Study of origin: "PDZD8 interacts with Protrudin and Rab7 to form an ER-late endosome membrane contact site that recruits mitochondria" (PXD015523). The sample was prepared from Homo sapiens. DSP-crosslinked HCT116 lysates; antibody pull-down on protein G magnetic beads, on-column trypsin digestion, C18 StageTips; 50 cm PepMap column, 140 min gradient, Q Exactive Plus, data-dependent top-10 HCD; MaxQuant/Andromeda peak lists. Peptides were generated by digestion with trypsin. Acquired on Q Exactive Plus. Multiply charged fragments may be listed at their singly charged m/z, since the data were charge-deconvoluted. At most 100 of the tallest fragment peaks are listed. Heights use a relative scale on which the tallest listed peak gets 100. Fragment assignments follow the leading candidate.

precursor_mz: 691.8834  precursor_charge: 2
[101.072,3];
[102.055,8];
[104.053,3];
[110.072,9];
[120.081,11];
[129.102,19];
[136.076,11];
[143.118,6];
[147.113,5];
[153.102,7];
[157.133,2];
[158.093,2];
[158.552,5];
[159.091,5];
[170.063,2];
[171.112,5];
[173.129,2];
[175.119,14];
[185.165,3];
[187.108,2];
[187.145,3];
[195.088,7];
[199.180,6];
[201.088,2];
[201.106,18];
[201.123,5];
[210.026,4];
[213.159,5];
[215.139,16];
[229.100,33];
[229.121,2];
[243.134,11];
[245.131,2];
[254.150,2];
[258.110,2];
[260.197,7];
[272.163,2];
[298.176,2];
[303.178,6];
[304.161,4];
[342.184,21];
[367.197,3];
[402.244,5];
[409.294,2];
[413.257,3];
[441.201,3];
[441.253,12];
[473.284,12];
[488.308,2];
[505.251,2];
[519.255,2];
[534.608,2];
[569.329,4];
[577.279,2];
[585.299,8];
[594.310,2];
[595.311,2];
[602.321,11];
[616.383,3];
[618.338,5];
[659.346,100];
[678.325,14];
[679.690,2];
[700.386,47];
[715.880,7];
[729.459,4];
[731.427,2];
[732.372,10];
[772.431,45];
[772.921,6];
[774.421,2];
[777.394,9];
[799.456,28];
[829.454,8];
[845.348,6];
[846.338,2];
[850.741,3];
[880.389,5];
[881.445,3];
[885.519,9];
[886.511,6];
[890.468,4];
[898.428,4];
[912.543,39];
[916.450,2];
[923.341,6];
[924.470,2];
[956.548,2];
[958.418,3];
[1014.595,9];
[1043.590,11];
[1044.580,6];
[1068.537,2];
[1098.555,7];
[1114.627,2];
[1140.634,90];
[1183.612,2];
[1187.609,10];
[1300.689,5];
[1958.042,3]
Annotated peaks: 147.113 [y(1) +K] | 260.197 [y(2) +L] | 488.308 [y(4) +LD] | 700.386 [y(6) +PD] | 799.456 [y(7) +V] | 912.543 [y(8) +I] | 1043.590 [y(9) +M] | 1140.634 [y(10) +P] | 243.134 [b(2) +LE] | 129.102 [y(1)-H2O] | 342.184 [y(6)-NH3++] | 215.139 [a(2)] | 441.201 [int(PDLD)] | 441.253 [int(PMIV)] | 102.055 [immonium E] | 104.053 [immonium M]
Candidate: LEPMIVPDLDLK
Confidence: 99%
Modified residues: none
Theoretical neutral mass: 1381.7527 Da
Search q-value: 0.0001
From protein: SEC23-interacting protein (SEC23IP, Q9Y6Y8)
Position in protein: 831-842
Protein's organism: Homo sapiens
Neutral mass: 1381.752 Da